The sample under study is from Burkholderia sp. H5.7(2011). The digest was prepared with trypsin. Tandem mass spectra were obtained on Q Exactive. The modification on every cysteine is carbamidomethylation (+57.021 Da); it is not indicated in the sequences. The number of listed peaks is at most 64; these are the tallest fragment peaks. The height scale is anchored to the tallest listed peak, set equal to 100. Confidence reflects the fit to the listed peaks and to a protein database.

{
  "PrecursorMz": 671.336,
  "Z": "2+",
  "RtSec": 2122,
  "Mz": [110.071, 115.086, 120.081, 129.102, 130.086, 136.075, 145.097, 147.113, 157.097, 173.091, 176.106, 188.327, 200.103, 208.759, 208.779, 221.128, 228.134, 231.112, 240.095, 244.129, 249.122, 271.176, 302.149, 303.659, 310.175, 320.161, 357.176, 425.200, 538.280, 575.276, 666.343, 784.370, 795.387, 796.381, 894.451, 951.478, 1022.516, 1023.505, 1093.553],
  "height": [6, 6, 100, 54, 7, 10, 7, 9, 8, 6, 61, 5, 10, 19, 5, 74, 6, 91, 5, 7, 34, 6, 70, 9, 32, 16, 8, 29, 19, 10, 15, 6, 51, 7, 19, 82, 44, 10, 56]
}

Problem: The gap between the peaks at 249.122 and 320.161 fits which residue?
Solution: A gap of 71.039 fits alanine (A), residue mass 71.037.

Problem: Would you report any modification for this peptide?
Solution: No, there is none to report.

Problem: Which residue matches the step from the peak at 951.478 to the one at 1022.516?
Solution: The gap amounts to 71.038; the matching residue is alanine (A) at residue mass 71.037.

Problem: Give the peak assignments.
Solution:
- 147.113: y(1) +K
- 310.175: y(2) +Y
- 425.200: y(3) +D
- 538.280: y(4) +I
- 666.343: y(5) +Q
- 795.387: y(6) +E
- 894.451: y(7) +V
- 951.478: y(8) +G
- 1022.516: y(9) +A
- 1093.553: y(10) +A
- 249.122: b(2) +FT
- 320.161: b(3) +A
- 129.102: y(1)-H2O
- 130.086: y(1)-NH3
- 231.112: b(2)-H2O
- 302.149: b(3)-H2O
- 221.128: a(2)
- 145.097: internal TA-CO
- 157.097: internal GV
- 173.091: internal TA
- 200.103: internal AAG
- 228.134: internal AGV
- 244.129: internal TAA
- 357.176: internal VEQ
- 120.081: imm(F)
- 136.075: imm(Y)

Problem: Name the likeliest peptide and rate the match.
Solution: FTAAGVEQIDYK
Reliability: very strong, 99%
Next best: none

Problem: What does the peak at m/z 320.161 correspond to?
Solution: For m/z 320.161, the assignment is b(3): the first 3 residues (FTA), charge 1+.

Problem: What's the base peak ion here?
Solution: m/z 120.081: imm(F), the immonium ion of phenylalanine.

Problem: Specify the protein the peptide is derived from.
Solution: Small ribosomal subunit protein bS18 (rpsR, A0A0J5ZSC6, Burkholderia cepacia), residues 28 to 39 (other genes whose proteins hold it: 1).